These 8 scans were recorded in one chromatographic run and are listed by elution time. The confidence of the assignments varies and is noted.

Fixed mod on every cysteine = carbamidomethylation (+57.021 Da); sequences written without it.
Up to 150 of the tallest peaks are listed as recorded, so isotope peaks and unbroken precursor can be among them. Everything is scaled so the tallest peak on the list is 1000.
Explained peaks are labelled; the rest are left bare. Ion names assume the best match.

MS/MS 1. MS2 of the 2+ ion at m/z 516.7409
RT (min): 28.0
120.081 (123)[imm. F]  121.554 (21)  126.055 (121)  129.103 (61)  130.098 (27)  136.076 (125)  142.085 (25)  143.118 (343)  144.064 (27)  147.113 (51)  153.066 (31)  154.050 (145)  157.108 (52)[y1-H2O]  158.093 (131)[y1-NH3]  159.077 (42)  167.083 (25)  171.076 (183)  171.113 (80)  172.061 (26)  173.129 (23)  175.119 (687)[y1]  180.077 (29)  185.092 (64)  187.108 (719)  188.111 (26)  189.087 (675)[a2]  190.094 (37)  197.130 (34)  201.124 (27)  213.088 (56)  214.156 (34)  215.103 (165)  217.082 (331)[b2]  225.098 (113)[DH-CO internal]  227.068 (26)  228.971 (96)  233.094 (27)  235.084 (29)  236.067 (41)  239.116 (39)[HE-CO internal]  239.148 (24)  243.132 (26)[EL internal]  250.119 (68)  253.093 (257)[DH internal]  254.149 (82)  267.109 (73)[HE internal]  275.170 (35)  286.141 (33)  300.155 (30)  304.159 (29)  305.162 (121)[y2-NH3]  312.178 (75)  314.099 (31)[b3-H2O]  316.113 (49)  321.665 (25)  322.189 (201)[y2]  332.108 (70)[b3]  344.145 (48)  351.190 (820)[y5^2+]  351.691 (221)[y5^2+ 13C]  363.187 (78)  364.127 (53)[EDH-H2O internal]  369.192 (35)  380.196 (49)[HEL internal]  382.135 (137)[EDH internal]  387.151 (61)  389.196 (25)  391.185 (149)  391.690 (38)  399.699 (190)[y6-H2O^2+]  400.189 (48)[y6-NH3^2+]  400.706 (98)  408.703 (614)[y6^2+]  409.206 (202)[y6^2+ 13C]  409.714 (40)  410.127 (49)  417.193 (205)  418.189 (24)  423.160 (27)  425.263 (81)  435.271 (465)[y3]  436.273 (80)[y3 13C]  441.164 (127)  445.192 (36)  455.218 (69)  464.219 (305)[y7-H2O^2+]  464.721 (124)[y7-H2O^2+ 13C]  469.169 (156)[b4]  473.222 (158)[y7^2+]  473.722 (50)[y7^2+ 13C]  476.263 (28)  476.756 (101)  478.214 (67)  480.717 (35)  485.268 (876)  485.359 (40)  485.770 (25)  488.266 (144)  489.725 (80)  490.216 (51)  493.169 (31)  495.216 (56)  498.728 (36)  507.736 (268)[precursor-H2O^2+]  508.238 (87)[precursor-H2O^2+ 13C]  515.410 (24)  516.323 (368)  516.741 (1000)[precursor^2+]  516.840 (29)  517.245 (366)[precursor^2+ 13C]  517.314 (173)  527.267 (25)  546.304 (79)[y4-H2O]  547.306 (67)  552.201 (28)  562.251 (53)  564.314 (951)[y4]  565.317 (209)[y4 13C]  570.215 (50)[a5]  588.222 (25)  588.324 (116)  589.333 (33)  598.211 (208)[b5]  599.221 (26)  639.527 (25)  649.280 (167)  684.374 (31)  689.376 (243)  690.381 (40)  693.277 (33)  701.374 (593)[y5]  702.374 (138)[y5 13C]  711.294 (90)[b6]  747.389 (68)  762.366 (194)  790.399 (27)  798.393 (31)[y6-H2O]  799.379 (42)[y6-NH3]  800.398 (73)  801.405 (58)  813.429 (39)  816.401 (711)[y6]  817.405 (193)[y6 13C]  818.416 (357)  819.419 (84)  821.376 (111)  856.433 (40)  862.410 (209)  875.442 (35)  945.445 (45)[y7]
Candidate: SEDHELFR (0.99)

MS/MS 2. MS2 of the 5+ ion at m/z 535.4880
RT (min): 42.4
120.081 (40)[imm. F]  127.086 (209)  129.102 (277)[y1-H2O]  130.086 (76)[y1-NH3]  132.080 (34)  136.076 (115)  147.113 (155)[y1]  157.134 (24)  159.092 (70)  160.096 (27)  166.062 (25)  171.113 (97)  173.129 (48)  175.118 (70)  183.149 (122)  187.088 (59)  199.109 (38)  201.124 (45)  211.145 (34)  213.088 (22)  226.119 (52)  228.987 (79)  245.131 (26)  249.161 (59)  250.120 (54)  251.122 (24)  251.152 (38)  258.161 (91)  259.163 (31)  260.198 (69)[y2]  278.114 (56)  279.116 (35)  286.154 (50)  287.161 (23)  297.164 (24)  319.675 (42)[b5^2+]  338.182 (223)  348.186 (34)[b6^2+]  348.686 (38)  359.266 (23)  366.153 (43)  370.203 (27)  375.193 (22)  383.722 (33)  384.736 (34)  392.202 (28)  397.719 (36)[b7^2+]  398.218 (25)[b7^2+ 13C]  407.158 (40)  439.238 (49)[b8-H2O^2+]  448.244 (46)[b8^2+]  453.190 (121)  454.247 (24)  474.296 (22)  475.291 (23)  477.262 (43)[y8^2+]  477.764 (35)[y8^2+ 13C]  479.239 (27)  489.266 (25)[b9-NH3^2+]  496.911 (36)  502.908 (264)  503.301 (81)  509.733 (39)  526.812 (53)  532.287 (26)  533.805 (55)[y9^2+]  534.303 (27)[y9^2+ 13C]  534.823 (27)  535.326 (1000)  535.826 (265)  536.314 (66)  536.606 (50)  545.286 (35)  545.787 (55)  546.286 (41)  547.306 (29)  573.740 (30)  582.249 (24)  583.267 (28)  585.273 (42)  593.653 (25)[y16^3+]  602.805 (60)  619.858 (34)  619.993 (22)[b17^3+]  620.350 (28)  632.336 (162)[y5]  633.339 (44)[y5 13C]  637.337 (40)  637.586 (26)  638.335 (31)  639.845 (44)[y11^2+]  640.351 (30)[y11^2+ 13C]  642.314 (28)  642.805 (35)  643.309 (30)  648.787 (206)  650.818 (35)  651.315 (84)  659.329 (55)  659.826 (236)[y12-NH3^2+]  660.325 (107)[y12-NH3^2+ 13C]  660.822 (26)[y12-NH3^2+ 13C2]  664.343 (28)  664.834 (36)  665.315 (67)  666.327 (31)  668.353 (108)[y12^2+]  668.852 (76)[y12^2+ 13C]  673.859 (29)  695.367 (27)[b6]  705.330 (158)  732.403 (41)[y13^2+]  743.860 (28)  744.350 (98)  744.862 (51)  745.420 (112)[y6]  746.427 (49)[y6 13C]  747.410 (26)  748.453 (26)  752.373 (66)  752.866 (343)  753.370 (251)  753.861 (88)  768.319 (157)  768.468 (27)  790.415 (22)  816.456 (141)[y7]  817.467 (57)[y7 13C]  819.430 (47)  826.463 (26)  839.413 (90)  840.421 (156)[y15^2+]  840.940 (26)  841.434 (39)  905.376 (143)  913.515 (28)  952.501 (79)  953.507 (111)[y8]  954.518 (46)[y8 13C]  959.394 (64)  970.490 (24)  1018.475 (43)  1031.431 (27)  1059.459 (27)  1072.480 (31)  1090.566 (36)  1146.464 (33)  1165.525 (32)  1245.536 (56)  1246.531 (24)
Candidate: KPQFHGVTVTDKGPDLHALES[+27.9949]QLK (0.85)

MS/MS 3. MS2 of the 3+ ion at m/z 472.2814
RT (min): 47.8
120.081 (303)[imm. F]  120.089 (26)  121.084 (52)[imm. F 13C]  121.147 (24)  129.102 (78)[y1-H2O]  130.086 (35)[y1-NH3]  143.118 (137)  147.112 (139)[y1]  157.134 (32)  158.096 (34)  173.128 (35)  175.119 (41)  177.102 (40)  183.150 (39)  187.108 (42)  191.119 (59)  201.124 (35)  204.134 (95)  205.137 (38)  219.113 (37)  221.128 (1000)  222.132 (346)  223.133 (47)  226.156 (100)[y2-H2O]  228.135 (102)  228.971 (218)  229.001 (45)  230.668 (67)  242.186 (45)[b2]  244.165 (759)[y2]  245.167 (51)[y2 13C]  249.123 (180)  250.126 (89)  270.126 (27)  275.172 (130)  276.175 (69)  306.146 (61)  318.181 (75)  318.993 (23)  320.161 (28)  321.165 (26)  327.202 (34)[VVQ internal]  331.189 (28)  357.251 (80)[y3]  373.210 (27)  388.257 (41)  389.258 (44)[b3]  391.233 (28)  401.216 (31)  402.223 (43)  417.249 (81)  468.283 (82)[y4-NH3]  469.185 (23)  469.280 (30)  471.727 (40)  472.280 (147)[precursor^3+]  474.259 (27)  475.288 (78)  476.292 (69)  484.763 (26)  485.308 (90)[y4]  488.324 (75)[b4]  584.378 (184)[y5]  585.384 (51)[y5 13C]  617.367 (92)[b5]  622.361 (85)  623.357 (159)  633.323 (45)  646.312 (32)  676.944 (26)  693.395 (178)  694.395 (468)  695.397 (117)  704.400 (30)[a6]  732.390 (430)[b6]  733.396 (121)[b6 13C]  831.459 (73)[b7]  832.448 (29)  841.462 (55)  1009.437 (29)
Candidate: VK[+14.0157]FVEDVVQLPK (0.90)

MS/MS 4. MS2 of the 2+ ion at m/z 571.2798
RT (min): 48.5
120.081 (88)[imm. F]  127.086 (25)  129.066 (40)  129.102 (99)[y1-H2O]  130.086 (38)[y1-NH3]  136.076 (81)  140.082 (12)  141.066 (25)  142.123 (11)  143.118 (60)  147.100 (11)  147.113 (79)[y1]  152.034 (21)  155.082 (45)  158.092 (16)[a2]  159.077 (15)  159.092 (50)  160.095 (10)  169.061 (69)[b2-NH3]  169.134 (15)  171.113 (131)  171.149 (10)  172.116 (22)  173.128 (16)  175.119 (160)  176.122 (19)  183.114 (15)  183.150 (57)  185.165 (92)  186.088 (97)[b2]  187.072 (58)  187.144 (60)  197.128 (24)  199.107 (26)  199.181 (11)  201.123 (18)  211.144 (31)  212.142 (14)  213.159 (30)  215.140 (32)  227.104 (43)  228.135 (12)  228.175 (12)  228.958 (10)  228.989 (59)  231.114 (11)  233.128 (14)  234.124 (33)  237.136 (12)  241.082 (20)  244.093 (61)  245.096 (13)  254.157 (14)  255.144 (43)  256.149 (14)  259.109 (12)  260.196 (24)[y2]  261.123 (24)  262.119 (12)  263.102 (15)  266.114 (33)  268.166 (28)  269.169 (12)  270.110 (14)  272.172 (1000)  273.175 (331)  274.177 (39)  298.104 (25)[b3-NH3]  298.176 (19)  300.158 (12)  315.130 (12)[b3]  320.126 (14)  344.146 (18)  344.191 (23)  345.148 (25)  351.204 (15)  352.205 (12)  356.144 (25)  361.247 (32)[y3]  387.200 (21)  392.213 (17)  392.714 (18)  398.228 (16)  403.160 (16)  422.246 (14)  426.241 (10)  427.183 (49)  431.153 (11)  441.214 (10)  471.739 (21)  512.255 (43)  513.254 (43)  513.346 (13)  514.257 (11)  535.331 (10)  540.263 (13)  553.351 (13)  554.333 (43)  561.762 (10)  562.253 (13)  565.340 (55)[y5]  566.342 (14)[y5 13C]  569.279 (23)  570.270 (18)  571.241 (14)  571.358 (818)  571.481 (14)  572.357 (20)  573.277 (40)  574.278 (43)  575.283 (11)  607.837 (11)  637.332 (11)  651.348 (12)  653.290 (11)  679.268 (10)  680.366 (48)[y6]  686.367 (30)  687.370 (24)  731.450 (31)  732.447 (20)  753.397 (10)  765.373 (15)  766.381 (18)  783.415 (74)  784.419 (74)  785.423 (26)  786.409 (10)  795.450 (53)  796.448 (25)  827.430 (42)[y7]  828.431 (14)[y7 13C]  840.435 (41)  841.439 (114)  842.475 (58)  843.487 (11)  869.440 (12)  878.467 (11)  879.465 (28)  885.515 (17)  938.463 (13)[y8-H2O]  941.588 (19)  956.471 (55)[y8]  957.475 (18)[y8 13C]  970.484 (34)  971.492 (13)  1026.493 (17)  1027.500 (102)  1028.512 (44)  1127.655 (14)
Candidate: GQEFDGFTLK (0.90)

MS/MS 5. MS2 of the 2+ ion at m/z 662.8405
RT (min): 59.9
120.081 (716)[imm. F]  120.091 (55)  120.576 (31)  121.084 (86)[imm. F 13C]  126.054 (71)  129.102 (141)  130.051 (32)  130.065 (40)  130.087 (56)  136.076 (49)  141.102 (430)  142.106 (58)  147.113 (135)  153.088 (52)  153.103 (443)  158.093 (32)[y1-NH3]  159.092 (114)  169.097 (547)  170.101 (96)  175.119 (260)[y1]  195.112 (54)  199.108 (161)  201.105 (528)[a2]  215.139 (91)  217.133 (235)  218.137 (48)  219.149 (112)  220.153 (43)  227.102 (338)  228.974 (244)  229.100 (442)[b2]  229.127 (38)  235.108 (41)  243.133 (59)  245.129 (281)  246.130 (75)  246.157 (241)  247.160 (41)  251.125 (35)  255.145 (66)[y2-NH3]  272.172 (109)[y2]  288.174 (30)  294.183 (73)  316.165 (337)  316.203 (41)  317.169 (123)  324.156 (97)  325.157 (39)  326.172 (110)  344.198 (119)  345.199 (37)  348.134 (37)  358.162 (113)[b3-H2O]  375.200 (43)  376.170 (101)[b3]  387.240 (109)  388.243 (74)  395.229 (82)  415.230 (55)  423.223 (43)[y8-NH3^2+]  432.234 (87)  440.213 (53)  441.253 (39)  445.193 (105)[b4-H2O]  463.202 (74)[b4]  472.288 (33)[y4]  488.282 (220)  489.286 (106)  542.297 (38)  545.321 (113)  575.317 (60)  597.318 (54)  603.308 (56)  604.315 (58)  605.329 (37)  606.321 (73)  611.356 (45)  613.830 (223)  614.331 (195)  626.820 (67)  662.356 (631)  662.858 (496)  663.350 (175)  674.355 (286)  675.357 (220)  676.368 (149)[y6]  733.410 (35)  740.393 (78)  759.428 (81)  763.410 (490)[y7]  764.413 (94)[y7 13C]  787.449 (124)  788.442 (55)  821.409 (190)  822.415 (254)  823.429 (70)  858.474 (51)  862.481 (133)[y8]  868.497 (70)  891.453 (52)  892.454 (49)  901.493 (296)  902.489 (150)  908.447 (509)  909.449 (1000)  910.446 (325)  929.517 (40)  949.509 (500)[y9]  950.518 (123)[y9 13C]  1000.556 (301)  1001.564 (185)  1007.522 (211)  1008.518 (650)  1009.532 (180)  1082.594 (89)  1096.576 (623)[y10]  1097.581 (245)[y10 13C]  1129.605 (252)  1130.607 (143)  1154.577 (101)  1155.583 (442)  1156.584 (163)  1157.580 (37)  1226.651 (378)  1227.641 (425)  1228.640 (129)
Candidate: PMFSVSGFVTPR (0.99)

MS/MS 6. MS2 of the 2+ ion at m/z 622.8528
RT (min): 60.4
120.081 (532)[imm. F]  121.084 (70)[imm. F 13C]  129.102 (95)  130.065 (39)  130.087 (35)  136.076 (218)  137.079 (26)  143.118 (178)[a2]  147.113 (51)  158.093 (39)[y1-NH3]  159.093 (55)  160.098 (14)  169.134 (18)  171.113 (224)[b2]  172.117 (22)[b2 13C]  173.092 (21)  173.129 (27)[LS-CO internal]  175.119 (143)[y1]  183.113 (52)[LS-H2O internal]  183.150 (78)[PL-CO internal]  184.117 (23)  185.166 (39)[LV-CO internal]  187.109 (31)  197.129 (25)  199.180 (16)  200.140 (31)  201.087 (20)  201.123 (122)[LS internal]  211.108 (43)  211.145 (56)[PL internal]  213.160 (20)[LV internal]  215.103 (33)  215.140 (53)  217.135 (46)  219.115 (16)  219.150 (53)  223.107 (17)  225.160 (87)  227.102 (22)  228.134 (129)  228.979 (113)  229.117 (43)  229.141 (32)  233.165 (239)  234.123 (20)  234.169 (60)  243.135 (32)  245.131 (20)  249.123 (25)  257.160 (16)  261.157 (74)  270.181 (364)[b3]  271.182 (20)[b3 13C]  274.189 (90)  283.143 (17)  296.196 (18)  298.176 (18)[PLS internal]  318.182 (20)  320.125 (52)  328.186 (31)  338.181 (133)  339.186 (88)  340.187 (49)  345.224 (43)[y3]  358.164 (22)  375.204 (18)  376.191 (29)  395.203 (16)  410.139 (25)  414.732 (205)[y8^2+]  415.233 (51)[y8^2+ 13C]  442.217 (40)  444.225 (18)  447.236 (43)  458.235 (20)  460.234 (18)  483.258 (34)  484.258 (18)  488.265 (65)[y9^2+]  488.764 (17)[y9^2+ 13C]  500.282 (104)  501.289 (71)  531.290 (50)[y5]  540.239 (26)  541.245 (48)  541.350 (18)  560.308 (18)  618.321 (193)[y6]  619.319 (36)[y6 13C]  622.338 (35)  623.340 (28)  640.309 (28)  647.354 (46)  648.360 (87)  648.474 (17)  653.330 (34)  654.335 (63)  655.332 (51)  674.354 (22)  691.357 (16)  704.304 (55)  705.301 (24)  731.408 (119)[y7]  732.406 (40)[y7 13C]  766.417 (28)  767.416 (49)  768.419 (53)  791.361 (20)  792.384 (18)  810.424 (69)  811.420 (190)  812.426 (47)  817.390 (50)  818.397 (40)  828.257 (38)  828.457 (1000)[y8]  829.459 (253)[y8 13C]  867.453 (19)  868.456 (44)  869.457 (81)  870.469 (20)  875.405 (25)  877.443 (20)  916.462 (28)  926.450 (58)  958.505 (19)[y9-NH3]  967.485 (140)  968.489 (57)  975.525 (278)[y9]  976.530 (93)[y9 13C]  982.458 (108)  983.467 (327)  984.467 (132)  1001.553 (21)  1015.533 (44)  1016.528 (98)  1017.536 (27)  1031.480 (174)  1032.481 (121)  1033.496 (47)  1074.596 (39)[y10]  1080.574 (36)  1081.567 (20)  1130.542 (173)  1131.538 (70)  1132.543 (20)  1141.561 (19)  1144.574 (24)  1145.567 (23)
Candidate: GLVFPLSGEGIR (0.99)

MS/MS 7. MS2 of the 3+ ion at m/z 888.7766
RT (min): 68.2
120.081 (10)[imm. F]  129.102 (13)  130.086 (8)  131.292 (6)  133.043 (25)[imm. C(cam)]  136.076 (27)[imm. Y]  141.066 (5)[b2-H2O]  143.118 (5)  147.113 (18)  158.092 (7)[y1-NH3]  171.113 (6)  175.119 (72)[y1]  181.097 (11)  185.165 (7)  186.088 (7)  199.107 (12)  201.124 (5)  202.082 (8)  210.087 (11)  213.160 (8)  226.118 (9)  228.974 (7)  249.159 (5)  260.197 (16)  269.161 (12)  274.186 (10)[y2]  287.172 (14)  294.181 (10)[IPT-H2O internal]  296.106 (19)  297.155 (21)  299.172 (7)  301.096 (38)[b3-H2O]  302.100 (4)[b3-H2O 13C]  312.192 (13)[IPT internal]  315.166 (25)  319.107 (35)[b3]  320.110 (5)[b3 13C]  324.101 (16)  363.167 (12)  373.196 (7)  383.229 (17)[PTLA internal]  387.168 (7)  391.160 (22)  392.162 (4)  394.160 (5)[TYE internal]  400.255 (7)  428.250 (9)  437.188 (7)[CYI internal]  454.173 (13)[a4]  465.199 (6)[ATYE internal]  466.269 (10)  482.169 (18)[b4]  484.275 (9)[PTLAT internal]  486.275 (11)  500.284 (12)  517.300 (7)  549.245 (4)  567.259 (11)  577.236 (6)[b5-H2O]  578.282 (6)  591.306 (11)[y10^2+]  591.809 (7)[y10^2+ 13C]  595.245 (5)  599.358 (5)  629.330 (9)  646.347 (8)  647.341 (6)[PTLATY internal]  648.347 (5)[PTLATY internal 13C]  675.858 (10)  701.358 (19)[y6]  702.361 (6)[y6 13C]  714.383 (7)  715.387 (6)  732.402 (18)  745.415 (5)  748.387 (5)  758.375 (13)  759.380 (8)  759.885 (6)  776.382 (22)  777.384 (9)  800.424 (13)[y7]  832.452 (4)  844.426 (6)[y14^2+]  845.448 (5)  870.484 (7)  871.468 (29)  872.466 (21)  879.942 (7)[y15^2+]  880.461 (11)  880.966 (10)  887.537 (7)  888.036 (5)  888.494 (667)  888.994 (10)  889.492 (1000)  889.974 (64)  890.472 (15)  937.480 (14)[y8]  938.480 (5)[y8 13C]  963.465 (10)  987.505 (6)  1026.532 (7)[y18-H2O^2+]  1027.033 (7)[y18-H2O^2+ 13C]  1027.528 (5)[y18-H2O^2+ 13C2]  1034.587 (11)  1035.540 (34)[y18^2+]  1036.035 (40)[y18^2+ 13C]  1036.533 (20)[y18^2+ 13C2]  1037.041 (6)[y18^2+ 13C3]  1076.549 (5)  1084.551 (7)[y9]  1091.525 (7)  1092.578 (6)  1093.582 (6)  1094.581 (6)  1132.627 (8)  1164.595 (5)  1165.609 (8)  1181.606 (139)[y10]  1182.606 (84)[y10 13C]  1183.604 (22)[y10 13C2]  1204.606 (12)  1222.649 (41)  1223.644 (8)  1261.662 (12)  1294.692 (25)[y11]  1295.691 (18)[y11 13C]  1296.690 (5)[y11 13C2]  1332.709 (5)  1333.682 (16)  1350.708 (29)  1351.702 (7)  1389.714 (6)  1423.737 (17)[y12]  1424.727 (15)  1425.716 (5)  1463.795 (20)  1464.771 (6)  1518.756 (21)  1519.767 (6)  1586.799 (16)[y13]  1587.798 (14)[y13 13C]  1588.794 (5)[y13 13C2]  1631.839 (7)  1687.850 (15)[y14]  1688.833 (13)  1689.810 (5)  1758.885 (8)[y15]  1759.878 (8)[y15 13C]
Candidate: GTCYIPTLATYEIPFHVANP[+15.9949]EVR (0.30)

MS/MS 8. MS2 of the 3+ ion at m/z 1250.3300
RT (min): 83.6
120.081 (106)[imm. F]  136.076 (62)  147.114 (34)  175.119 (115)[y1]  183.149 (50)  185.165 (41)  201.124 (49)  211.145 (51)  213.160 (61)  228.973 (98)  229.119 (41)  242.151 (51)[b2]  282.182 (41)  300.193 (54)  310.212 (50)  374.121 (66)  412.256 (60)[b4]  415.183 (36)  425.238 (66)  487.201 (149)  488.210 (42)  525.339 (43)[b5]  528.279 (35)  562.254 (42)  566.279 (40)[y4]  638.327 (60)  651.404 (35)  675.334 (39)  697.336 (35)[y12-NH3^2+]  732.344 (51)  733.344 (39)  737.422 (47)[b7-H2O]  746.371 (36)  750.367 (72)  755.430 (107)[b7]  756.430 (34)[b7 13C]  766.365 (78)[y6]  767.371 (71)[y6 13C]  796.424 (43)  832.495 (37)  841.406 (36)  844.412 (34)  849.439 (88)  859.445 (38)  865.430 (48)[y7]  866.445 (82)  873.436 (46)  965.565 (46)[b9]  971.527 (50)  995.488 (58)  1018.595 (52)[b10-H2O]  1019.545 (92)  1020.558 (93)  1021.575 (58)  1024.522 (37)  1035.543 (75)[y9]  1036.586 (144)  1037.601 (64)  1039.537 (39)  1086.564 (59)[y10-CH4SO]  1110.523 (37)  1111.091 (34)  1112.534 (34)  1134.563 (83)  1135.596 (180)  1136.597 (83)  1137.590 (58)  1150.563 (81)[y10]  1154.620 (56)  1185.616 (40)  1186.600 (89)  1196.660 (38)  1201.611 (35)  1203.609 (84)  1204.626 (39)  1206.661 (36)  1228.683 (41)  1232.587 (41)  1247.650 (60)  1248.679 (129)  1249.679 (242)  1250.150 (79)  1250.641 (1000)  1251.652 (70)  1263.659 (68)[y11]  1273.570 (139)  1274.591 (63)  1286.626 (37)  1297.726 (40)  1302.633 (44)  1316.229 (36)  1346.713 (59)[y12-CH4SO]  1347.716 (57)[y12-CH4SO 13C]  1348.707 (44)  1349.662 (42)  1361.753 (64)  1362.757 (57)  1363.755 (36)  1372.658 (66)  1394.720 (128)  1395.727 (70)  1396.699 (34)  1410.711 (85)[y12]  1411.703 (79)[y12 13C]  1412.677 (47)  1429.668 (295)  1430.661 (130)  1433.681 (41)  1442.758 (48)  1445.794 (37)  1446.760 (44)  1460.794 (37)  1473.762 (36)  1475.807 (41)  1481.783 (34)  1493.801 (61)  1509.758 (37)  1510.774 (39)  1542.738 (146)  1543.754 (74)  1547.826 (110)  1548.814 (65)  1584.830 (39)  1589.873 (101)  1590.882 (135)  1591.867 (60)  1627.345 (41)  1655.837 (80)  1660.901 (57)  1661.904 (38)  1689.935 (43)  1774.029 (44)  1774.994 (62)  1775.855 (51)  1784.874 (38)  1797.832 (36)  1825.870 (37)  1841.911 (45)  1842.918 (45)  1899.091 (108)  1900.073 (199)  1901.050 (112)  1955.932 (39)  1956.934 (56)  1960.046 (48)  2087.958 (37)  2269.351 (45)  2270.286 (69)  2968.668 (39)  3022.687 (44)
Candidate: QILGITEPLAPLGTLFEDTTQVFLDGIVAELM[+15.9949]MR as its M+1 isotope (0.40) / QILGITEPLAPLGTLFEDTTQVFLDGIVAELMM[+15.9949]R as its M+1 isotope (0.30) / QILGITEPLAP[+15.9949]LGTLFEDTTQVFLDGIVAELMMR as its M+1 isotope (0.20)

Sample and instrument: Recorded for this sample: organism: Metallosphaera javensis; material: whole cells; treatment: none (host monoculture). Protein cleavage by trypsin. Precursors were fragmented using HCD; instrument: Orbitrap Exploris 480.